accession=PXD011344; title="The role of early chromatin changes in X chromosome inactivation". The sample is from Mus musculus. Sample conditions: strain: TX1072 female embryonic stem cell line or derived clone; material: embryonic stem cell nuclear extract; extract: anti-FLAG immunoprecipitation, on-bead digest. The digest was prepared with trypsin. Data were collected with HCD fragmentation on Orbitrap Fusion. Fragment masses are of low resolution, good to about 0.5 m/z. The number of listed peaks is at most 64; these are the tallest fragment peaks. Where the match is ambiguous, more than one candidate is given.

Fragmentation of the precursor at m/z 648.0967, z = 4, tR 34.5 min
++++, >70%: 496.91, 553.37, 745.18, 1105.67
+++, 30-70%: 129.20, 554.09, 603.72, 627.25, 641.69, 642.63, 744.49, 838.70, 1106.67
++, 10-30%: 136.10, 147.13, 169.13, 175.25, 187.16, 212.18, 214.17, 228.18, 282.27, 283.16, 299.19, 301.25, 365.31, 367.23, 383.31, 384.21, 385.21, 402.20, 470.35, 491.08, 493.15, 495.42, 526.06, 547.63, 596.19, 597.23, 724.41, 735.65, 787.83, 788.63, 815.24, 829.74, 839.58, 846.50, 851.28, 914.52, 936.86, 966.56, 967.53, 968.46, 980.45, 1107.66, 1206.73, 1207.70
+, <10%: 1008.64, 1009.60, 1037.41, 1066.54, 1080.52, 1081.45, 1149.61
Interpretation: GSSSTPNSPVTSPALTPGQINAHLKK
Match probability: 99%
Other possibilities: none
Modified residues: none
Molecular formula: C111H185N33O38
Theoretical neutral mass: 2588.3558 Da
Mass error: +0.7 ppm
Share of listed intensity explained: 47%
Bonds covered: 12 of 25
Source protein: Inactive tyrosine-protein kinase PEAK1 (Peak1, Q69Z38)
Species: Mus musculus
Observed mass: 2588.358 Da
Residues whose order the peaks leave open: G1-T5, P9-V10, P13-L15, G18-N21, A22-K25
Explained peaks:
y1-H2O 129.20
y1 147.13
b3-H2O 214.17
b5-H2O 402.20
y14(3+) 496.91
y10(2+) 553.37
y5 596.19
y11(2+) 603.72
y21(3+) 724.41
y14(2+) 744.49
y15(2+) 787.83
b9 or b25(3+) 815.24
y16(2+) 838.70
b10 914.52
y18(2+) 936.86
y19(2+) 980.45
y9 1008.64
y9 iso1 1009.60
y20(2+) 1037.41
y10 1105.67
y10 iso1 1106.67
y11 1206.73
y11 iso1 1207.70